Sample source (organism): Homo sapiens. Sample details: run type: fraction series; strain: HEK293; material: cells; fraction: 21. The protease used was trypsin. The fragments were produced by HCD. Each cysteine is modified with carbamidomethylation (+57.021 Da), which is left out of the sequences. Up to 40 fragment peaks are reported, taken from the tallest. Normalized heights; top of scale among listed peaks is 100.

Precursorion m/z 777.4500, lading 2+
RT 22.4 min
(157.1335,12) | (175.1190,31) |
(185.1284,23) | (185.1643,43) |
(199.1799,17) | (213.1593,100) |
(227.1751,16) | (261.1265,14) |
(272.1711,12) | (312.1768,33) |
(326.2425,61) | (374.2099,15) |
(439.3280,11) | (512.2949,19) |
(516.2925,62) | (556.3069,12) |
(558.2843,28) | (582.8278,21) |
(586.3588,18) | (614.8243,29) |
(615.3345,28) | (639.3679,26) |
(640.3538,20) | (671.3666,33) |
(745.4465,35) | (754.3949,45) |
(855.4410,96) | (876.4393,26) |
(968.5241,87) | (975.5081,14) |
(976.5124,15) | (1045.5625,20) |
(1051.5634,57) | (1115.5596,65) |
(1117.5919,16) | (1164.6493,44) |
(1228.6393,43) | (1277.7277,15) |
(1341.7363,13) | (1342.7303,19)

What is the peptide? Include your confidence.
* VIILM[Oxidation]LTNQTVHR [probable, 90%]

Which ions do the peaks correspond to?
y1+ at 175.1190, y2+ at 312.1768, y4+ at 512.2949, y5+ at 640.3538, y6+ at 754.3949, y7+ at 855.4410, y8+ at 968.5241, y9+ at 1115.5596, y9++ at 558.2843, y10+ at 1228.6393, y10++ at 614.8243, y11+ at 1341.7363, y11++ at 671.3666, b2+ at 213.1593, b3+ at 326.2425, b4+ at 439.3280, b5+ at 586.3588, y9-CH4SO+ at 1051.5634, y10-CH4SO+ at 1164.6493, y10-CH4SO++ at 582.8278, y11-CH4SO+ at 1277.7277, y11-CH4SO++ at 639.3679, a2+ at 185.1643, precursor-CH4SO++ at 745.4465, int. II-CO at 199.1799, int. II at 227.1751, int. LM[Oxidation] at 261.1265, int. ILM[Oxidation] at 374.2099, y11+ M+1 at 1342.7303

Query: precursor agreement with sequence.
We calculate m/z 777.4452, so the error is +6.1 ppm.